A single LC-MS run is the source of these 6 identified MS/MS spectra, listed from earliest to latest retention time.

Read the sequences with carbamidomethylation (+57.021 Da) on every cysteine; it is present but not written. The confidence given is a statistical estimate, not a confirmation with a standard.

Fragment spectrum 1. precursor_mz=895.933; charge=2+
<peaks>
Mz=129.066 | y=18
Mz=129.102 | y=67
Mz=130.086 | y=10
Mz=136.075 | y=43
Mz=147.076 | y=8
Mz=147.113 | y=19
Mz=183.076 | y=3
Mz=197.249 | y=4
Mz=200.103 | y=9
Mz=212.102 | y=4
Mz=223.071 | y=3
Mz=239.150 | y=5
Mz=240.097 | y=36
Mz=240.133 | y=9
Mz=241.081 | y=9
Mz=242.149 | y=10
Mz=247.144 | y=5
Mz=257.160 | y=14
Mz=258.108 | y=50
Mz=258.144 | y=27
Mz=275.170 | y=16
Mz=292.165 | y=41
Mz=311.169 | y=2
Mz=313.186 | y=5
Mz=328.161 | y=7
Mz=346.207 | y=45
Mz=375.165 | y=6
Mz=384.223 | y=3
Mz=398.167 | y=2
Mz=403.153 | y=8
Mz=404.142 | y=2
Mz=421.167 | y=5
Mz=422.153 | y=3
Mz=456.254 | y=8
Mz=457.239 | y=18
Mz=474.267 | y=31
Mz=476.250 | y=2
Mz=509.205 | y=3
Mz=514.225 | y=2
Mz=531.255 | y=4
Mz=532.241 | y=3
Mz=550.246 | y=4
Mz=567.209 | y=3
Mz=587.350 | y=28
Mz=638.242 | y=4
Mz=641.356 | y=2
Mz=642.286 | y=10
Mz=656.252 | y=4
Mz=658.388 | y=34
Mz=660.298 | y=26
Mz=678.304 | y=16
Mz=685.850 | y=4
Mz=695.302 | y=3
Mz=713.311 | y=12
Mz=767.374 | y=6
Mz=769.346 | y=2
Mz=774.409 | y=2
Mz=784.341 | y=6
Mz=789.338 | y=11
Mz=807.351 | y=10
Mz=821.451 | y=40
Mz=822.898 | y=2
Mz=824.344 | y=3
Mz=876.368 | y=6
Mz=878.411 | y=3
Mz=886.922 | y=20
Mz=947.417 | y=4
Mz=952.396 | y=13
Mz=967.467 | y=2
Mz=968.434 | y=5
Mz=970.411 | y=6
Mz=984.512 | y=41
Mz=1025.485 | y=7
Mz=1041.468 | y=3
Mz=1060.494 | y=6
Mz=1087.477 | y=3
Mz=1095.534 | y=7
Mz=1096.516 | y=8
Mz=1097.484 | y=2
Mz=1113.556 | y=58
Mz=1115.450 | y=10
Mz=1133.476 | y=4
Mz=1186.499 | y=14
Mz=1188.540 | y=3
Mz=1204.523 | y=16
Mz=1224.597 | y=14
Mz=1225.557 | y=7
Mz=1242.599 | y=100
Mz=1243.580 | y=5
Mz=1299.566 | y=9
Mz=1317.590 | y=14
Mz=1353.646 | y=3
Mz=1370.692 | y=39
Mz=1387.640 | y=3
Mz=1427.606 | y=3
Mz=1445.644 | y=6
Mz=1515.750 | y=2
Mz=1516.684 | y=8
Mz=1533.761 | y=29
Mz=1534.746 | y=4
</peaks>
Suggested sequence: EQYKEEYYALQAQK - 99%
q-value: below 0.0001; Protein: GS1 protein (SMACR_03751, A0A8S8ZME0)
Fragment annotation: 129.102 y1-H2O, 130.086 y1-NH3, 136.075 Y immonium, 147.113 y1, 200.103 internal-QA, 240.097 b2-H2O, 241.081 b2-NH3, 242.149 internal-LQ, 257.160 y2-H2O, 258.108 b2, 258.144 y2-NH3, 275.170 y2, 292.165 internal-YK, 313.186 internal-ALQ, 328.161 internal-QAQ, 346.207 y3, 384.223 internal-ALQA, 398.167 internal-YYA, 404.142 b3-NH3, 421.167 b3, 422.153 internal-EEY, 456.254 y4-H2O, 457.239 y4-NH3, 474.267 y4, 476.250 internal-YALQ, 531.255 b4-H2O, 532.241 b4-NH3, 550.246 internal-YKEE, 587.350 y5, 641.356 y6-NH3, 658.388 y6, 660.298 b5-H2O, 678.304 b5, 685.850 y11^2+, 767.374 y12^2+, 789.338 b6-H2O, 807.351 b6, 821.451 y7, 822.898 y13-NH3^2+, 886.922 prec-H2O^2+, 952.396 b7-H2O, 970.411 b7, 984.512 y8, 1095.534 y9-H2O, 1113.556 y9, 1133.476 b8, 1186.499 b9-H2O, 1204.523 b9, 1224.597 y10-H2O, 1242.599 y10, 1317.590 b10, 1370.692 y11, 1445.644 b11, 1515.750 y12-H2O, 1516.684 b12, 1533.761 y12

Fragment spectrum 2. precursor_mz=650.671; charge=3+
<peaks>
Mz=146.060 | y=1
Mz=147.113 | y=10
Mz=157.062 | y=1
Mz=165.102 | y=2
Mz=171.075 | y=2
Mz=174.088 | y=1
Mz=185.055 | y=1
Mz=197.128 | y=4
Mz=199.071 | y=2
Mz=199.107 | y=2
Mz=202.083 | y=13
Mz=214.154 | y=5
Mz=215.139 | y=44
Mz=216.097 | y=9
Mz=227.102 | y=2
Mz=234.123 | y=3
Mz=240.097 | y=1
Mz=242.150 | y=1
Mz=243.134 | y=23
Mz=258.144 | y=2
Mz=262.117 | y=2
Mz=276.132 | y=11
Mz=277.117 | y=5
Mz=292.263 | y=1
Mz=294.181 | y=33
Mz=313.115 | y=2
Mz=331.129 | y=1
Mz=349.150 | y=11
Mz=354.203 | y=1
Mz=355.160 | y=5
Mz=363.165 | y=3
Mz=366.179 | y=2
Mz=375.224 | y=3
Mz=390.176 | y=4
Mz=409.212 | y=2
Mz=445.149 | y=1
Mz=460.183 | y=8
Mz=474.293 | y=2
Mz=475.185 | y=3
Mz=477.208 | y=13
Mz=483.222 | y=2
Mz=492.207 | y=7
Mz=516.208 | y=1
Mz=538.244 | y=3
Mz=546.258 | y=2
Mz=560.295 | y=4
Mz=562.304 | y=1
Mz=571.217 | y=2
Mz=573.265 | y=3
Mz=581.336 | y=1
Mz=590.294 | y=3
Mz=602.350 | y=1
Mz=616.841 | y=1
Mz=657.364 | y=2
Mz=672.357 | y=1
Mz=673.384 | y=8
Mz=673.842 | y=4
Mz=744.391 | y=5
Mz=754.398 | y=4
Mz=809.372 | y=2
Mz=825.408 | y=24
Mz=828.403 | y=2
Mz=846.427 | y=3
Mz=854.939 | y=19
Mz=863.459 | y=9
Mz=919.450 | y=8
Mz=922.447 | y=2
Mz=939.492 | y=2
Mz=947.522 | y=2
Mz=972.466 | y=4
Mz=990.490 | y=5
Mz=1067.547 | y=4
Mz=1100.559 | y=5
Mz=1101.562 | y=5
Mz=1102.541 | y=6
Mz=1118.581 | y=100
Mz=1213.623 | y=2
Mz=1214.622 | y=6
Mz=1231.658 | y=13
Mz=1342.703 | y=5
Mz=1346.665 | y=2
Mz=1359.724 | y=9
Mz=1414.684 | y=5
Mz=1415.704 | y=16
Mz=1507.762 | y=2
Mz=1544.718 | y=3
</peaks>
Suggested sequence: IESNFQIPVLRDEDFK - 99%
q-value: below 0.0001; Protein: NADP-dependent oxidoreductase domain-containing protein (SMACR_05610, A0A8S8ZPD0)
Fragment annotation: 147.113 y1, 174.088 internal-SN-CO, 197.128 internal-PV, 202.083 internal-SN, 214.154 internal-QI-CO, 215.139 a2, 234.123 internal-NF-CO, 242.150 internal-QI, 243.134 b2, 262.117 internal-NF, 276.132 internal-FQ, 294.181 y2, 349.150 internal-SNF, 390.176 internal-NFQ, 409.212 y3, 477.208 internal-SNFQ, 516.208 internal-RDED, 538.244 y4, 573.265 b5-H2O, 581.336 internal-PVLRD, 809.372 y6, 922.447 y7, 1100.559 y9-H2O, 1101.562 y9-NH3, 1118.581 y9, 1214.622 y10-NH3, 1231.658 y10, 1342.703 y11-NH3, 1359.724 y11

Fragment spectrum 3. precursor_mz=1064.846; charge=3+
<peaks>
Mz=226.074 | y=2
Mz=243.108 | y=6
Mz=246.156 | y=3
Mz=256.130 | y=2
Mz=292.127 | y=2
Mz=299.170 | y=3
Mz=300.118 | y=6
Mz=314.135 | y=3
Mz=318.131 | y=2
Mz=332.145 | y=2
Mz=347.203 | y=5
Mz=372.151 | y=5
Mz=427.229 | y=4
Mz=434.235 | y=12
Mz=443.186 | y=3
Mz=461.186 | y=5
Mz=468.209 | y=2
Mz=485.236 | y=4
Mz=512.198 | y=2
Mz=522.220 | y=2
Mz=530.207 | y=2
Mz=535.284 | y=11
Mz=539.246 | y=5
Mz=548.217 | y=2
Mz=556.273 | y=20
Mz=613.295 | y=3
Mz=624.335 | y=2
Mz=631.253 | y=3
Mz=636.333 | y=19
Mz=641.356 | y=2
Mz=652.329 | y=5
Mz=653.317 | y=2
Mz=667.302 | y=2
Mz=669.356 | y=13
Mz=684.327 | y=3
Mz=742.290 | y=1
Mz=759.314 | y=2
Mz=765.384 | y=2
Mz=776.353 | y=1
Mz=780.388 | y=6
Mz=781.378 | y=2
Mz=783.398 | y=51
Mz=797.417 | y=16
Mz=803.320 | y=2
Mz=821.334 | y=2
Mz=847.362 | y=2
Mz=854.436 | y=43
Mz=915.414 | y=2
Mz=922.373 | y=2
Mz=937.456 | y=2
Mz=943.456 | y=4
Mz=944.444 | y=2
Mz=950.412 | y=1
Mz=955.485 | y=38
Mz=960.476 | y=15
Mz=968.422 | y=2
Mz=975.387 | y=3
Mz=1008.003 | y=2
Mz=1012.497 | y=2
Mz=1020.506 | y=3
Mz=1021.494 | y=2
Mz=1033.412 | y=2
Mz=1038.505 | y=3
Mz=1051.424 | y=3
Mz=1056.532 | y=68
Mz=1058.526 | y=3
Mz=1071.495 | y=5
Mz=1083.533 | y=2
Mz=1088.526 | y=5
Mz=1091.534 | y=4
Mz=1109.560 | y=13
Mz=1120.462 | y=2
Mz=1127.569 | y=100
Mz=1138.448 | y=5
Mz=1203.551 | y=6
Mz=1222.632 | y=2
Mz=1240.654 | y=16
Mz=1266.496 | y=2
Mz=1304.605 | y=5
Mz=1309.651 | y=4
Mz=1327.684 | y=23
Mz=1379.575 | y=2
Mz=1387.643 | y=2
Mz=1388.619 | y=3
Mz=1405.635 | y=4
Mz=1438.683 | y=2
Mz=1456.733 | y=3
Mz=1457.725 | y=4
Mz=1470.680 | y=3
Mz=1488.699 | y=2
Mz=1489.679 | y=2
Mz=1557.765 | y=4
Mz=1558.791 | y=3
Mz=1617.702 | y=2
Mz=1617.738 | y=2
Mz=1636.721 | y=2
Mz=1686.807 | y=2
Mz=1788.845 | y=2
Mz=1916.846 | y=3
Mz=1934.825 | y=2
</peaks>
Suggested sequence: AINQELQYQDTTTETESIATTAFTTSTAR - 99%
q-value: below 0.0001; Protein: Autophagy-related protein 2 (SMACR_05551, A0A8S8ZW19)
Fragment annotation: 243.108 internal-NQ, 246.156 y2, 292.127 internal-QY, 299.170 b3, 300.118 internal-DTT-H2O, 314.135 internal-TTE-H2O, 318.131 internal-DTT, 332.145 internal-TTE, 347.203 y3, 372.151 internal-NQE, 427.229 b4, 434.235 y4, 461.186 internal-TETE, 485.236 internal-INQE, 535.284 y5, 539.246 b5-NH3, 556.273 b5, 636.333 y6, 652.329 b6-NH3, 669.356 b6, 765.384 y7-H2O, 780.388 b7-NH3, 783.398 y7, 797.417 b7, 854.436 y8, 943.456 b8-NH3, 955.485 y9, 960.476 b8, 1056.532 y10, 1088.526 b9, 1109.560 y11-H2O, 1127.569 y11, 1203.551 b10, 1222.632 y12-H2O, 1240.654 y12, 1304.605 b11, 1327.684 y13, 1387.643 b12-H2O, 1388.619 b12-NH3, 1438.683 y26-H2O^2+, 1456.733 y14, 1457.725 y14 iso1, 1488.699 b13-H2O, 1489.679 b13-NH3, 1557.765 y15, 1617.738 b14-H2O, 1686.807 y16

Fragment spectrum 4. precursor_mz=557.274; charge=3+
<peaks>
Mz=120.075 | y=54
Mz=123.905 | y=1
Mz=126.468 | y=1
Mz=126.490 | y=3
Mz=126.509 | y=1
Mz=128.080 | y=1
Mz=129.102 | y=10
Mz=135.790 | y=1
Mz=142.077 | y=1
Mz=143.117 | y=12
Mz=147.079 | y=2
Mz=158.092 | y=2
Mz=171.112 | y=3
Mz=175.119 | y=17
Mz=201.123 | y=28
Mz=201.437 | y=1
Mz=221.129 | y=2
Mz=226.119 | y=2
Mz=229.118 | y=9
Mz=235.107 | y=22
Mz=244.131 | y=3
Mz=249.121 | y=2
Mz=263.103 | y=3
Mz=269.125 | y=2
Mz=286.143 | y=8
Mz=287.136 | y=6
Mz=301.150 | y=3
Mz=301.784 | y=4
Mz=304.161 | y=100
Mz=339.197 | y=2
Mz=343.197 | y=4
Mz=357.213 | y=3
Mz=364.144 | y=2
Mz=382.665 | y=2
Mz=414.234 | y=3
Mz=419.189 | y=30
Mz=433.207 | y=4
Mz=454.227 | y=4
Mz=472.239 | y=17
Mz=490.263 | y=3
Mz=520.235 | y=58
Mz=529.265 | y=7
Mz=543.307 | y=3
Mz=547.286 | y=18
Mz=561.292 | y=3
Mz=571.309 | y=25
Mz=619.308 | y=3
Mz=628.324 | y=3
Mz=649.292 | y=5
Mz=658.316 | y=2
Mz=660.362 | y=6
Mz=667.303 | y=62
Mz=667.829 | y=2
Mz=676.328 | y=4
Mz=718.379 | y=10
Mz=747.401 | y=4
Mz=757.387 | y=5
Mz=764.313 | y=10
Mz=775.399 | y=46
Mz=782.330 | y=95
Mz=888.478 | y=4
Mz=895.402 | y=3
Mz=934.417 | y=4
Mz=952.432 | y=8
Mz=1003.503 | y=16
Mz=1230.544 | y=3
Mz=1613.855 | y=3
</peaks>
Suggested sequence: DLKDVFGLDFTDER - 99%
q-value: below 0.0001; Protein: Serine hydrolase domain-containing protein (SMACR_03778, A0A8S8ZE55)
Fragment annotation: 143.117 internal-GL-CO, 158.092 y1-NH3, 171.112 internal-GL, 175.119 y1, 201.123 a2, 221.129 internal-FT-CO, 229.118 b2, 235.107 internal-DF-CO, 244.131 internal-KD, 249.121 internal-FT, 263.103 internal-DF, 287.136 y2-NH3, 304.161 y2, 339.197 b3-H2O, 343.197 internal-KDV, 357.213 b3, 382.665 y6-H2O^2+, 419.189 y3, 433.207 internal-FGLD, 454.227 b4-H2O, 472.239 b4, 490.263 internal-KDVF, 520.235 y4, 571.309 b5, 649.292 y5-H2O, 667.303 y5, 718.379 b6, 747.401 a7, 757.387 b7-H2O, 764.313 y6-H2O, 775.399 b7, 782.330 y6, 888.478 b8, 895.402 y7, 934.417 y8-H2O, 952.432 y8, 1003.503 b9

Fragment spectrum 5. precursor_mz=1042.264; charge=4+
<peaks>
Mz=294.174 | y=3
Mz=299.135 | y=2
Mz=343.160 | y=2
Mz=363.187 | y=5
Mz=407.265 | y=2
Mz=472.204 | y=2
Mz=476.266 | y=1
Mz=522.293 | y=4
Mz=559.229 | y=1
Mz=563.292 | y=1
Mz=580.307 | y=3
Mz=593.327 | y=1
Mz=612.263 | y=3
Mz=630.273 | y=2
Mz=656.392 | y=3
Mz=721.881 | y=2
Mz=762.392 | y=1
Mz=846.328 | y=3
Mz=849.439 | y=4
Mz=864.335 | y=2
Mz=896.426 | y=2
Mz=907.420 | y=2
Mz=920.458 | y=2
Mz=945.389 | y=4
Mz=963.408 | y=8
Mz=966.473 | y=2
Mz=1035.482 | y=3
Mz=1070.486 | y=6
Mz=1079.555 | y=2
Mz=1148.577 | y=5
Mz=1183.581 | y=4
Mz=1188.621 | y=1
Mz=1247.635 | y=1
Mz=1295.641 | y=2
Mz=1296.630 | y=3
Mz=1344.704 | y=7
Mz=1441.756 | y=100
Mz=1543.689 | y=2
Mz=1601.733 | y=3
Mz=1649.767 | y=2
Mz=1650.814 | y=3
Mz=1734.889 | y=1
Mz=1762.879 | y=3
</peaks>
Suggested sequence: DVQESASM[+15.9949]VPNSPAIPSHIQTENYIPPVLDASSQAITDK - 90%
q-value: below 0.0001; Protein: Uncharacterized protein (SMACR_04373, A0A8S8ZHL8)
Fragment annotation: 299.135 internal-PNS, 343.160 b3, 363.187 y3, 407.265 internal-IPPV, 472.204 b4, 476.266 y4, 522.293 internal-PPVLD, 559.229 b5, 563.292 internal-PSHIQ, 580.307 internal-PNSPAI, 593.327 internal-PPVLDA, 612.263 b6-H2O, 630.273 b6, 762.392 y7, 846.328 b8-H2O, 849.439 y8, 864.335 b8, 920.458 y9, 945.389 b9-H2O, 963.408 b9, 1035.482 y10, 1148.577 y11, 1247.635 y12, 1344.704 y13, 1441.756 y14, 1650.814 b31-NH3^2+

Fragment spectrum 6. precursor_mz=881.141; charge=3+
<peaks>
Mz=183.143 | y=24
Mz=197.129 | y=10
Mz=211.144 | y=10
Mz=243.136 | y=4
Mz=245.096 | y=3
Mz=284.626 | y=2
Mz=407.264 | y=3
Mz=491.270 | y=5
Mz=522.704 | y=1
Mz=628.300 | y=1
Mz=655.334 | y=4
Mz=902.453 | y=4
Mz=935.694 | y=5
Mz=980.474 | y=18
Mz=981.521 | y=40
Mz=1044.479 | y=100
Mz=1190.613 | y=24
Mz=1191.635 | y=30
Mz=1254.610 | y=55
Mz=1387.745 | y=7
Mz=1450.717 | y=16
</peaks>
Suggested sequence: IEAGQVGINVPIPVPLPM[+15.9949]FSFTGNK - 90%
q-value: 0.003; Protein: methylmalonate-semialdehyde dehydrogenase (CoA acylating) (SMACR_04851, A0A8S8ZY10)
Fragment annotation: 211.144 internal-PI, 243.136 b2, 245.096 internal-PM[+15.9949], 407.264 internal-VPIP, 655.334 b7, 980.474 y9-CH4SO, 981.521 b10, 1044.479 y9, 1190.613 y11-CH4SO, 1191.635 y23-NH3^2+, 1254.610 y11, 1450.717 y13

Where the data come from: Material from Sordaria macrospora was analysed. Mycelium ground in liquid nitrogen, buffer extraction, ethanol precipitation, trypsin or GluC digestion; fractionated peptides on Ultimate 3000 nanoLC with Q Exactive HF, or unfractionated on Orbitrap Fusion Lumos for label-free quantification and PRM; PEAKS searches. Recorded for this sample: strain: R19027 (wild type); genotype: wild type; genome: PRJNA391581; material: mycelium; time: 7 days; medium: BMM liquid medium; method: trypsin digestion, pH 8. Proteins were cut into peptides with trypsin.